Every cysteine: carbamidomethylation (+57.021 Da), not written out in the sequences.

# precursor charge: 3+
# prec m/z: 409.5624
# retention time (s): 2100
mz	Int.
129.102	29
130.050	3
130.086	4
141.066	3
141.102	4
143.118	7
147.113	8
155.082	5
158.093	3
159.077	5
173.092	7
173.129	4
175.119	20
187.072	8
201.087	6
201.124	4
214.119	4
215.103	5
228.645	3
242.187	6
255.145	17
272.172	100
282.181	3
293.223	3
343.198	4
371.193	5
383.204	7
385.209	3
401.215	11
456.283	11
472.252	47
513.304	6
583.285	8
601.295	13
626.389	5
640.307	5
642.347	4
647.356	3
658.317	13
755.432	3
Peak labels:
y1 +R 175.119
y2 +P 272.172
y3 +E 401.215
y4 +A 472.252
y5 +E 601.295
y6 +G 658.317
b2 +LK 242.187
b4 +VD 456.283
b4^2+ 228.645
b6 +LG 626.389
b7 +E 755.432
y1-17 158.093
y2-17 255.145
y3-18 383.204
y5-18 583.285
y6-18 640.307
internal GE-28 159.077
internal EA-28 173.092
internal GE 187.072
internal EA 201.087
internal VD 215.103
internal KVD 343.198
internal LGEA 371.193
internal VDLG 385.209
Likeliest peptide: LKVDLGEAEPR (confident)
Modifications: none
Elemental formula: C53H91N15O18
Calculated monoisotopic mass: 1225.6667 Da
Mass error: -1.0 ppm
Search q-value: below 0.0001
Protein's organism: Sulfurospirillum multivorans

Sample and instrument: Organisms in this study: Sulfurospirillum multivorans and Sulfurospirillum cavolei NBRC 109482. Experimental condition: material: cells; extract: crude extract, short SDS gel cleanup. Digestion of the proteins employed trypsin. Spectra from Orbitrap Fusion, fragmentation method HCD.